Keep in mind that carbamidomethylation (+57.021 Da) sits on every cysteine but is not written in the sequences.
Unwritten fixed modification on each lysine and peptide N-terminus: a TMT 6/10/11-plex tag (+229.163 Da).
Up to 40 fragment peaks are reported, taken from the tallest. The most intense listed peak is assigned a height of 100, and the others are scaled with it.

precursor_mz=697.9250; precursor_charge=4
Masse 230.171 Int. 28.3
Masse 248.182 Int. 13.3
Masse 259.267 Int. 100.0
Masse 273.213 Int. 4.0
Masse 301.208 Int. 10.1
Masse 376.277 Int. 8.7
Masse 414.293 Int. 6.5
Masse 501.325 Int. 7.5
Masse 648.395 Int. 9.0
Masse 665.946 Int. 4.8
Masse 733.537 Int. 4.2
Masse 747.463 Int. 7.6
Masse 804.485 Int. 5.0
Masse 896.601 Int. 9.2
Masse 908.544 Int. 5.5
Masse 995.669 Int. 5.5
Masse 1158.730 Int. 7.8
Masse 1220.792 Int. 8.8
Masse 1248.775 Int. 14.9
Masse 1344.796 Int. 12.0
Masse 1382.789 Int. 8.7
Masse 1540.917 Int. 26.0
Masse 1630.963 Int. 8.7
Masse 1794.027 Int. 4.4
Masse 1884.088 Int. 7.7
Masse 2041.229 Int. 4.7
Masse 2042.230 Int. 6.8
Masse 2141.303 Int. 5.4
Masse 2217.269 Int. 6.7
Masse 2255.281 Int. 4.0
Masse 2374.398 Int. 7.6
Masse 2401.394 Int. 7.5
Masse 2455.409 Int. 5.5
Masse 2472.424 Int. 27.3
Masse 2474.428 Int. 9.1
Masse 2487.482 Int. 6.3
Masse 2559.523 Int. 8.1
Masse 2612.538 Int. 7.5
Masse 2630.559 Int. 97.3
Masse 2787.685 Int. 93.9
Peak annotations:
- 376.277: y1 +K
- 733.537: y2 +K
- 896.601: y3 +Y
- 995.669: y4 +V
- 1158.730: y5 +Y
- 1344.796: y7 +GE
- 1540.917: y9 +PV
- 2042.230: y12 +GSK
- 2141.303: y13 +V
- 301.208: b1 +A
- 414.293: b2 +I
- 501.325: b3 +S
- 648.395: b4 +F
- 747.463: b5 +V
- 804.485: b6 +G
- 1248.775: b8 +SK
- 1630.963: b12
- 1794.027: b13 +Y
- 273.213: a1
- 230.171: whole tag
Rank 1: AISFVGSKPVGEYVYKK 0.99
PTMs: only the fixed ones; Molecular formula: C121[13C]16H218N24[15N]4O32; Error: -0.0 ppm; Intensity explained: 31%; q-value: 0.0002; Neutral mass: 2787.671 Da

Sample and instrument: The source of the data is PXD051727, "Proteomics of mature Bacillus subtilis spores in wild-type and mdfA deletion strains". The sample under study is from Bacillus subtilis PY79. Recorded for this sample: strain: PY79; material: mature spores; extract: high pH reversed-phase peptide fraction; fraction: 8. Proteins were cut into peptides with trypsin. Spectra were acquired on Orbitrap Fusion.